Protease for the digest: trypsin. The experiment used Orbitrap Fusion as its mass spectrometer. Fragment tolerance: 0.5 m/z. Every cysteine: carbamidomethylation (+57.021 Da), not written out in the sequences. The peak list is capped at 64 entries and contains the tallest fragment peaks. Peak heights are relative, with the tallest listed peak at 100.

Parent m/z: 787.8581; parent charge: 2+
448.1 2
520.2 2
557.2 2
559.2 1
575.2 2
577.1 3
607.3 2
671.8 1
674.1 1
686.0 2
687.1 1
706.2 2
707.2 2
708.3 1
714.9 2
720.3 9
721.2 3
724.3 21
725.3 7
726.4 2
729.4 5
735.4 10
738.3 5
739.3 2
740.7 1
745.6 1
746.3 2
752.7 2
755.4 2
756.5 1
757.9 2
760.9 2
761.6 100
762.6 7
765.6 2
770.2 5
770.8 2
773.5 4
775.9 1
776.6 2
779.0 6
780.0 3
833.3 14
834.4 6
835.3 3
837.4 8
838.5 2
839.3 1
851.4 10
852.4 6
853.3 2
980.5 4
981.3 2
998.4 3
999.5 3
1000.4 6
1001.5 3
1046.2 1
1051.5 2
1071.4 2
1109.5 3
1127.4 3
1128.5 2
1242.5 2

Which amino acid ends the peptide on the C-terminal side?
V, valine.

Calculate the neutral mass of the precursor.
Taking the proton mass 1.00728 off the m/z and then multiplying by 2 gives 1573.702 Da.

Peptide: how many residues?
It contains 13 residues.

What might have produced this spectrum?
EKMDAYIFEDQSV (secure, 99%)

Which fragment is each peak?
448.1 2 ?
520.2 2 ?
557.2 2 b5-18
559.2 1 ?
575.2 2 ?
577.1 3 y5
607.3 2 ?
671.8 1 ?
674.1 1 ?
686.0 2 ?
687.1 1 ?
706.2 2 ?
707.2 2 ?
708.3 1 ?
714.9 2 ?
720.3 9 b6-18 or b12-18^2
721.2 3 ?
724.3 21 y6
725.3 7 y6 13C
726.4 2 ?
729.4 5 ?
735.4 10 ?
738.3 5 b6
739.3 2 b6 13C
740.7 1 ?
745.6 1 ?
746.3 2 ?
752.7 2 ?
755.4 2 ?
756.5 1 ?
757.9 2 ?
760.9 2 ?
761.6 100 ?
762.6 7 ?
765.6 2 ?
770.2 5 ?
770.8 2 ?
773.5 4 ?
775.9 1 ?
776.6 2 ?
779.0 6 p-18^2
780.0 3 ?
833.3 14 b7-18
834.4 6 ?
835.3 3 ?
837.4 8 y7
838.5 2 y7 13C
839.3 1 ?
851.4 10 b7
852.4 6 b7 13C
853.3 2 ?
980.5 4 b8-18
981.3 2 ?
998.4 3 b8
999.5 3 ?
1000.4 6 y8
1001.5 3 y8 13C
1046.2 1 ?
1051.5 2 ?
1071.4 2 ?
1109.5 3 b9-18
1127.4 3 b9
1128.5 2 b9 13C
1242.5 2 ?

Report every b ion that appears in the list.
b6, b7, b8 and b9.

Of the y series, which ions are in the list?
y5, y6, y7 and y8.